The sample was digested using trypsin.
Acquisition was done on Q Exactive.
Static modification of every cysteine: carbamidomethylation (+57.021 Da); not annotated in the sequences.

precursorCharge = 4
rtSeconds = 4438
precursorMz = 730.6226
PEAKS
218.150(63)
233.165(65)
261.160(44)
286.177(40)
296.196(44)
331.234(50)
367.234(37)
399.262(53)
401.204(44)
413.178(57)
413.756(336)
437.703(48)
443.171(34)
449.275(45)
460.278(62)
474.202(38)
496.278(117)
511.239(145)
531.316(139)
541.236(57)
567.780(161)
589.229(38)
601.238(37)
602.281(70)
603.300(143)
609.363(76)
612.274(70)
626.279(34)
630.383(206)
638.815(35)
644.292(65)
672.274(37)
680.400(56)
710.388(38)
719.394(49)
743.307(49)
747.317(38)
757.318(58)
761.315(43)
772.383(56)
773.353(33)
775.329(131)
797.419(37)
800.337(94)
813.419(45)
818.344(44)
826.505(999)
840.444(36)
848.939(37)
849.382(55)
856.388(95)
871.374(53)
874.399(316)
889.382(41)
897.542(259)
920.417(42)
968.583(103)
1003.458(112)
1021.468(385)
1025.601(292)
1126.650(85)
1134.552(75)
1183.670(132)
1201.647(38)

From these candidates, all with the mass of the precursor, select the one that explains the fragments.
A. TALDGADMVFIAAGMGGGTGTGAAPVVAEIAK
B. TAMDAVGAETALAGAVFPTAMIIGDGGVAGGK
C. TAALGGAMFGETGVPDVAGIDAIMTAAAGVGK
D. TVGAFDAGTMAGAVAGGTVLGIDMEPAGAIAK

It is A, TALDGADMVFIAAGMGGGTGTGAAPVVAEIAK. A count of matched b and y ions gives 20 for A, 1 for B, 0 for C and 2 for D.

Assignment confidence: near certain, 99%
Identified fragments: y(2) 218.150; y(3) 331.234; y(4) 460.278; y(5) 531.316; y(6) 630.383; y(8) 826.505; y(8) 2+ 413.756; y(9) 897.542; y(9) 2+ 449.275; y(10) 968.583; y(11) 1025.601; y(12) 1126.650; y(13) 1183.670; b(3) 286.177; b(4) 401.204; b(7) 644.292; b(8) 775.329; b(9) 874.399; b(10) 1021.468; b(11) 1134.552; y(17)-H2O 2+ 719.394; y(19)-H2O 2+ 813.419; y(20)-H2O 2+ 848.939; b(7)-H2O 626.279; b(8)-H2O 757.318; b(9)-H2O 856.388; b(10)-H2O 1003.458; int. FI-CO 233.165; int. FI 261.160; int. PVV 296.196; int. APVV 367.234; int. PVVAE 496.278; int. PVVAEI 609.363